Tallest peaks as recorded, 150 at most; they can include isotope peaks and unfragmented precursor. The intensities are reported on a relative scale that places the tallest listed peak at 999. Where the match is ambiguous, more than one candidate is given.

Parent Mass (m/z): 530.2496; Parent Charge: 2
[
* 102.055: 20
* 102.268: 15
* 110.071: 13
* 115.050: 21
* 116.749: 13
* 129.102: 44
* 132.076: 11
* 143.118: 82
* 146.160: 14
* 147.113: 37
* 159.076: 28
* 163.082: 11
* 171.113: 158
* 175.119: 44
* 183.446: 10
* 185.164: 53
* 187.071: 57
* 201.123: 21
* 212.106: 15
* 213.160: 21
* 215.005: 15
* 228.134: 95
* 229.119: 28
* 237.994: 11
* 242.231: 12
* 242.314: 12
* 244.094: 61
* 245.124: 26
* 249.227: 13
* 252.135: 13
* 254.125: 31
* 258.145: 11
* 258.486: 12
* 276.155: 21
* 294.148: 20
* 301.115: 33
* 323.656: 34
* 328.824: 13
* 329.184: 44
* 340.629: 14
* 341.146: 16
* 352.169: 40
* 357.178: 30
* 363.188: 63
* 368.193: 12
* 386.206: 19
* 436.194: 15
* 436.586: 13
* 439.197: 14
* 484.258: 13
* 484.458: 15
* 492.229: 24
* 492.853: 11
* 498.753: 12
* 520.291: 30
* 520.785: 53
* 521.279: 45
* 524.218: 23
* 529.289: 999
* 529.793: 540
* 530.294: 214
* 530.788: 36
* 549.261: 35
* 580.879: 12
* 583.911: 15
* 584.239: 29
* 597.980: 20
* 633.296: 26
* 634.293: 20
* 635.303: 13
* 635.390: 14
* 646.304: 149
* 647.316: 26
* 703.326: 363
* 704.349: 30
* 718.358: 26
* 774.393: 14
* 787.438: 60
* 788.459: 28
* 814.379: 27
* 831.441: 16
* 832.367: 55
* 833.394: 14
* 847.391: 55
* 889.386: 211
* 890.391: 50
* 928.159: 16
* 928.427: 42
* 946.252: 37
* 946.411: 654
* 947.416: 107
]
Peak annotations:
946.411 y10
703.326 y7
889.386 y9
171.113 b2
646.304 y6
947.416 y10 13C
228.134 b3
143.118 a2
363.188 y3
244.094 internal-GGE
187.071 internal-GE
832.367 y8
890.391 y9 13C
129.102 y1-H2O
329.184 a4
352.169 y7^2
147.113 y1
323.656 y6^2
301.115 internal-GGEG
357.178 b4
159.076 internal-GE-CO
492.229 y4
115.050 internal-GG
276.155 y2
102.055 E immonium
341.146 internal-GEGP
436.194 y9-H2O^2
258.145 y2-H2O
Rank 1: LGGEGPGESEK
Probability correct: 0.99
Not ruled out: -
Modifications: none | Chemical formula: C43H70N12O19 | Bonds covered: 9 of 10 | Source protein: EMILIN-1 (EMILIN1, Q9Y6C2) | Position in protein: 167-177 | Protein's organism: Homo sapiens | Precursor neutral mass: 1058.485 Da | Stretches of unproven order: P6-G7

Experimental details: The sample under study is from Homo sapiens. Note that fragmentation was by HCD.